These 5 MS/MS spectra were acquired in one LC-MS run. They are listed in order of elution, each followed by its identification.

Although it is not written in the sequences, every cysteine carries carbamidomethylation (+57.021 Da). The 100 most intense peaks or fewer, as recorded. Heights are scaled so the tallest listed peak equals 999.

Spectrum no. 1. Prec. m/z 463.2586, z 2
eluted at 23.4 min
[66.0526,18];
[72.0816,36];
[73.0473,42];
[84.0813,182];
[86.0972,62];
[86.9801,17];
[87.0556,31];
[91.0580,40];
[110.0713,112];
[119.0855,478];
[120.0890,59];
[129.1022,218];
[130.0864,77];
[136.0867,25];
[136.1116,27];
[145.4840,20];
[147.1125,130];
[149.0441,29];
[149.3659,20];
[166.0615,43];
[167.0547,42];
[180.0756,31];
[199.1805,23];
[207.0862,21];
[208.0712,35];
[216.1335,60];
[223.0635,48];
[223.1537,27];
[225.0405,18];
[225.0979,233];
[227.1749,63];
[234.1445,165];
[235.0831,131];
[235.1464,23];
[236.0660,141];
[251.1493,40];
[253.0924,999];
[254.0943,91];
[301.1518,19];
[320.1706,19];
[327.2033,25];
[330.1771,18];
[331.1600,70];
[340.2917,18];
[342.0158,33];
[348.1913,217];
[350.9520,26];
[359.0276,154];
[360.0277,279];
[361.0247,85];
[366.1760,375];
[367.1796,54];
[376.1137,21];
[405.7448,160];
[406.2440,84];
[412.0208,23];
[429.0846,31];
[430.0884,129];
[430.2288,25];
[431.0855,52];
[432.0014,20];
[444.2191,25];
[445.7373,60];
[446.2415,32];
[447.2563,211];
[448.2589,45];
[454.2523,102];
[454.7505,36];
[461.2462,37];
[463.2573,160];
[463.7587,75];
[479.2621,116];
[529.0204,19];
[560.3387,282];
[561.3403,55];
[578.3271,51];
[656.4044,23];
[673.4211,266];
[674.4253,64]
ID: DHLIVNSK
Certainty: 99%
Intensity explained: 70% | Backbone bonds with an ion: 7 of 7 | Source protein: Oxidoreductase (BATR1942_16265, A0ABM5M227) | Precursor neutral mass: 924.503 Da | Order taken from the database: none
What each peak is:
253.09 b2
366.18 b3
560.34 y5
673.42 y6
225.10 a2
129.10 y1-H2O
348.19 y3
447.26 y4
84.08 imm(K-NH3)
234.14 y2
463.26 precursor²⁺
405.74 y7²⁺
235.08 b2-H2O
147.11 y1
479.26 b4
110.07 imm(H)
454.25 precursor-H2O²⁺
254.09 b2 iso1
406.24 y7²⁺ iso1
130.09 y1-NH3
463.76 precursor²⁺ iso1
331.16 y3-NH3
674.43 y6 iso1
227.17 int. LI
86.10 imm(L/I)
216.13 y2-H2O
561.34 y5 iso1
367.18 b3 iso1
578.33 b5
448.26 y4 iso1
251.15 int. HL
461.25 b4-H2O
72.08 imm(V)
454.75 precursor-H2O²⁺ iso1
87.06 imm(N)
223.15 int. HL-CO
430.23 y4-NH3
327.20 int. IVN
199.18 int. LI-CO
235.15 y2 iso1
301.15 int. VNS
330.18 y3-H2O

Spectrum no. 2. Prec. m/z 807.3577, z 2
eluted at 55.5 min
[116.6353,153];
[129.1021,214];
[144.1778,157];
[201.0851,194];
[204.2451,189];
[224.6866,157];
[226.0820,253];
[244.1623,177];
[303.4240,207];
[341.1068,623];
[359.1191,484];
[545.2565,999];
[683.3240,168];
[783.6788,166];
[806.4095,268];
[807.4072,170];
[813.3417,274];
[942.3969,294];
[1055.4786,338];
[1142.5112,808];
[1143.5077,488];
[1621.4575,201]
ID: ENDISIEMHPGDEK
Certainty: 90%
Intensity explained: 64% | Backbone bonds with an ion: 5 of 13 | Source protein: Aryl-phospho-beta-d-glucosidase (BATR1942_17655, A0ABN3ZHN1) | Precursor neutral mass: 1612.701 Da | Order taken from the database: E1-D3, E7-H9, P10-K14
What each peak is:
545.26 y5
1142.51 y10
341.11 b3-H2O
1143.51 y10 iso1
359.12 b3
1055.48 y9
942.40 y8
226.08 b2-H2O
129.10 y1-H2O

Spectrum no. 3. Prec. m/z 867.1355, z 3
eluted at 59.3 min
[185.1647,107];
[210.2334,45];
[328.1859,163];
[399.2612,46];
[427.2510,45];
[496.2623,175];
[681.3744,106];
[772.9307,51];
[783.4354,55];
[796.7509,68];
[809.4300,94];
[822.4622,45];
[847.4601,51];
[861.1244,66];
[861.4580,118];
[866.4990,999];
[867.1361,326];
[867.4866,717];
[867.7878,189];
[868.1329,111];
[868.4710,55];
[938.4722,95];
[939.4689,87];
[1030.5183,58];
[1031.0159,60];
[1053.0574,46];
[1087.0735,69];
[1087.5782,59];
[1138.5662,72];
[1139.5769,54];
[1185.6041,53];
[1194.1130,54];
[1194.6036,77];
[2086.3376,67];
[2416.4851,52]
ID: VLDVLDNHKVGSLATVEQGKPHSR
Certainty: 90%
Intensity explained: 38% | Backbone bonds with an ion: 11 of 23 | Source protein: General stress protein (BATR1942_20825, A0ABM5M4J8) | Precursor neutral mass: 2598.385 Da | Order taken from the database: V1-L2, D6-H8, V10-A14, T15-V16, G19-K20, P21-R24
What each peak is:
496.26 y4
328.19 b3
861.46 precursor-NH3³⁺
185.16 a2
681.37 y6
938.47 y8
809.43 y7
939.47 y8 iso1
1138.57 y10
1087.07 y20²⁺
861.12 precursor-H2O³⁺
1031.02 y19²⁺ iso1
1087.58 y20²⁺ iso1
1030.52 y19²⁺
783.44 y15²⁺
1139.58 y10 iso1
1194.11 y22²⁺
1185.60 y22-NH3²⁺
772.93 b15-H2O²⁺
847.46 y16²⁺
822.46 b16-H2O²⁺
427.25 b4

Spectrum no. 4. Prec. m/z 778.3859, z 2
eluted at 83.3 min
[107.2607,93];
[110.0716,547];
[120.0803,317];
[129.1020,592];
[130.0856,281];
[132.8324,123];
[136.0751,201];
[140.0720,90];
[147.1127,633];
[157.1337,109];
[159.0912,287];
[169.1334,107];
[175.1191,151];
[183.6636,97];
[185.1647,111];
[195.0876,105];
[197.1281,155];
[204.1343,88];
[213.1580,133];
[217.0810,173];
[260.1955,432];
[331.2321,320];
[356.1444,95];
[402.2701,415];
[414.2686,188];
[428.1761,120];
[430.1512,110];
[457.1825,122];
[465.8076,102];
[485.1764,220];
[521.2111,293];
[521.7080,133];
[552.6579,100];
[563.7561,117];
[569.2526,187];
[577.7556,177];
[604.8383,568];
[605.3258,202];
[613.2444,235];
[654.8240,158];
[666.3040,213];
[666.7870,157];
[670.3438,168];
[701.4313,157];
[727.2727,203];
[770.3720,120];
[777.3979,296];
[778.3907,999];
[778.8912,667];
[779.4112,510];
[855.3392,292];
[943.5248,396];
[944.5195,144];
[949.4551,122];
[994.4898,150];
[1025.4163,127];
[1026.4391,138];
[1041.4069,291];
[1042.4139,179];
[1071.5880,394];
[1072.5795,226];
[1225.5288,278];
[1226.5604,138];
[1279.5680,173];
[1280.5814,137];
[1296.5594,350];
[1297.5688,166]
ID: DTMHQNQWLAAIK
Certainty: 99%
Intensity explained: 56% | Backbone bonds with an ion: 11 of 12 | Source protein: Manganese-containing catalase (BATR1942_20945, A0ABN3ZG85) | Precursor neutral mass: 1554.757 Da | Order taken from the database: D1-T2
What each peak is:
147.11 y1
129.10 y1-H2O
604.84 y10²⁺
110.07 imm(H)
260.20 y2
402.27 y4
943.52 y8
1071.59 y9
1296.56 b11
331.23 y3
521.21 b8²⁺
855.34 b7
1041.41 b8
159.09 imm(W)
130.09 y1-NH3
1225.53 b10
613.24 b5
485.18 b4
727.27 b6
569.25 b9-NH3²⁺
1042.41 b8 iso1
577.76 b9²⁺
1279.57 b11-NH3
217.08 b2
670.34 y11²⁺
1297.57 b11 iso1
701.43 y6
1280.58 b11-NH3 iso1
521.71 b8²⁺ iso1
457.18 a4
428.18 b7²⁺

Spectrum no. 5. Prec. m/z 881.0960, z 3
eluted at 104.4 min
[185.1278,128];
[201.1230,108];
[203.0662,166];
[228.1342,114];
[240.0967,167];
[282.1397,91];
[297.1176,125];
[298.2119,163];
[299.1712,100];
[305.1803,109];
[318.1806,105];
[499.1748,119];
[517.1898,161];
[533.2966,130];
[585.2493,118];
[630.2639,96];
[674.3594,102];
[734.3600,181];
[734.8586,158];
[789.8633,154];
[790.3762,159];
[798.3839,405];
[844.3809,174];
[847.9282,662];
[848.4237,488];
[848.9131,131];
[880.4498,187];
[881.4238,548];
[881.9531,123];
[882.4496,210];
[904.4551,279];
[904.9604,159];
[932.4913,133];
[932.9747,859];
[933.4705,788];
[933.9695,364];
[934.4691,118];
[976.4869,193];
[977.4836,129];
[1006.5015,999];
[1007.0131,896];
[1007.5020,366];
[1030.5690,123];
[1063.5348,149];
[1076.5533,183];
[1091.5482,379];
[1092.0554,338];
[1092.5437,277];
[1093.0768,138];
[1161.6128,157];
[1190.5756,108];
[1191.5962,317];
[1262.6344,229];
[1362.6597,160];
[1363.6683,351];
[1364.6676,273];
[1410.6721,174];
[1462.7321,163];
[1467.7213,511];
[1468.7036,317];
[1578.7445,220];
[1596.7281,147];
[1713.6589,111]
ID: SDEQGLFGIVQGGEYEELRTQSAK
Certainty: 90%
Intensity explained: 53% | Backbone bonds with an ion: 11 of 23 | Source protein: Queuine tRNA-ribosyltransferase (tgt, A0ABM5LZK4) | Precursor neutral mass: 2640.266 Da | Order taken from the database: S1-D2, E3-Q4, G13-Q21, S22-K24
What each peak is:
1006.50 y18²⁺
932.97 y17²⁺
933.47 y17²⁺ iso1
847.93 y15²⁺
1467.72 y13
848.42 y15²⁺ iso1
798.38 y14²⁺
1091.55 y20²⁺
933.97 y17²⁺ iso2
1092.06 y20²⁺ iso1
904.46 y16²⁺
1578.74 y14-NH3
734.36 y13²⁺
1410.67 y12
203.07 b2
517.19 b5
904.96 y16²⁺ iso1
734.86 y13²⁺ iso1
789.86 y14-NH3²⁺
499.17 b5-H2O
934.47 y17²⁺ iso3
228.13 int. VQ
305.18 y3
201.12 y2-NH3
318.18 int. GLF
299.17 int. QGL
630.26 b6

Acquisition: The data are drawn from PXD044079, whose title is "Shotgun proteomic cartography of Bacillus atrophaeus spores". Species of origin: Bacillus atrophaeus ATCC 9372. Proteins were cut into peptides with trypsin. Tandem mass spectra were obtained on Q Exactive HF.